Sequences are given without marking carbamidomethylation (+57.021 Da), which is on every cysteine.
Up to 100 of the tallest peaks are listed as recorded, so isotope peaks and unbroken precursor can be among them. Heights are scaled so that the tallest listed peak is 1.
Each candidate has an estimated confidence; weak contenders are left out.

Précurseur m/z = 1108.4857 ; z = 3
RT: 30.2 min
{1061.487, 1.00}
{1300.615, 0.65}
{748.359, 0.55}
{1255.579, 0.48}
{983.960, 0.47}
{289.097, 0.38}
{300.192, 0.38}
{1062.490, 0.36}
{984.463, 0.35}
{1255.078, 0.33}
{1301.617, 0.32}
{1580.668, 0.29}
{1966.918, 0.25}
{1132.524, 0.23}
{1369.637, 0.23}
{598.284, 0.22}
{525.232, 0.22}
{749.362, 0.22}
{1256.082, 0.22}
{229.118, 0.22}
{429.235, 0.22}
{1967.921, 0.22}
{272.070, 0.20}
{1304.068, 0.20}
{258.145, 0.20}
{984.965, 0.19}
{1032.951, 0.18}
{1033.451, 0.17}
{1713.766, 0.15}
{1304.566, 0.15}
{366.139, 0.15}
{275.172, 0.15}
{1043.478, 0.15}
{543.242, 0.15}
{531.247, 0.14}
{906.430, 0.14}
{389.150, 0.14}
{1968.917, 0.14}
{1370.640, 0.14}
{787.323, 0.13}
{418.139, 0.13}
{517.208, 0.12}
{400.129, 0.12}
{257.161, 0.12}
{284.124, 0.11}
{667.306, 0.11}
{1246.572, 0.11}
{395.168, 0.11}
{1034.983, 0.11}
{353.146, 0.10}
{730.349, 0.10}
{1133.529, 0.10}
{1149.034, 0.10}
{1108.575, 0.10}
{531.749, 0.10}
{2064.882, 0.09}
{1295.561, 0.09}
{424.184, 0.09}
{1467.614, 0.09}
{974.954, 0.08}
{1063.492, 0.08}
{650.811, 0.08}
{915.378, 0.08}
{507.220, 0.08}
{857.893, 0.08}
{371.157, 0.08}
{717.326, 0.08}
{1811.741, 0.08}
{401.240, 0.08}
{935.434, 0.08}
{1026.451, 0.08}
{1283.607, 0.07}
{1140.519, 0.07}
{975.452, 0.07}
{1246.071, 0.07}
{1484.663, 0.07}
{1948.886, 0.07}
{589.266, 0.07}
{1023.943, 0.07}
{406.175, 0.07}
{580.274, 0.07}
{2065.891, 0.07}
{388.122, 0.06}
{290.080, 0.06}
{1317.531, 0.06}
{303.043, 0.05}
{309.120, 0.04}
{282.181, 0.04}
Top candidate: SIVECQPDASATPGVGTADS[Phospho]PAAPTDSRDDQK
How sure: 0.90
Mods: phosphorylation on S20 | Molecular formula: C131H212N39O58PS | Calculated mass: 3322.4297 Da | Precursor error: +1.7 ppm | Share of listed intensity explained: 82% | Cleavages seen: 12 of 31 | Source protein: Treslin (TICRR, Q7Z2Z1) | Species: Homo sapiens
Labelled peaks: 275.172 = y2; 748.359 = y6; 1061.487 = y9; 531.247 = y9²⁺; 1132.524 = y10; 1300.615 = y12; 650.811 = y12²⁺; 1467.614 = y13; 1811.741 = y17; 2064.882 = y20; 1032.951 = y20²⁺; 1304.068 = y26²⁺; 300.192 = b3; 429.235 = b4; 589.266 = b5; 717.326 = b6; 257.161 = y2-H2O; 258.145 = y2-NH3; 730.349 = y6-H2O; 1043.478 = y9-H2O; 1369.637 = y13-H3PO4; 1484.663 = y14-H3PO4; 1713.766 = y17-H3PO4; 935.434 = y19-H3PO4²⁺; 1966.918 = y20-H3PO4; 983.960 = y20-H3PO4²⁺; 1023.943 = y20-H2O²⁺; 1149.034 = y24-H3PO4²⁺; 1255.078 = y26-H3PO4²⁺; 1295.561 = y26-NH3²⁺; 282.181 = b3-H2O; 1580.668 = b31-NH3²⁺; 401.240 = a4; 229.118 = int(VE); 272.070 = int(EC-H2O); 284.124 = int(PDA); 289.097 = int(CQ); 290.080 = int(EC); 371.157 = int(PDAS); 389.150 = int(VEC); 400.129 = int(ECQ-H2O); 418.139 = int(ECQ); 517.208 = int(VECQ); 543.242 = int(PDASAT); 531.749 = y9²⁺+i; 749.362 = y6+i; 984.463 = y20-H3PO4²⁺+i; 984.965 = y20-H3PO4²⁺+2i; 1033.451 = y20²⁺+i; 1062.490 = y9+i; 1063.492 = y9+2i; 1133.529 = y10+i; 1255.579 = y26-H3PO4²⁺+i; 1256.082 = y26-H3PO4²⁺+2i; 1301.617 = y12+i; 1304.566 = y26²⁺+i; 1370.640 = y13-H3PO4+i; 1967.921 = y20-H3PO4+i; 1968.917 = y20-H3PO4+2i; 2065.891 = y20+i

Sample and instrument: Sample origin: Homo sapiens. Digestion of the proteins employed trypsin. The mass spectrometer used was Q Exactive HF, with HCD as the fragmentation method.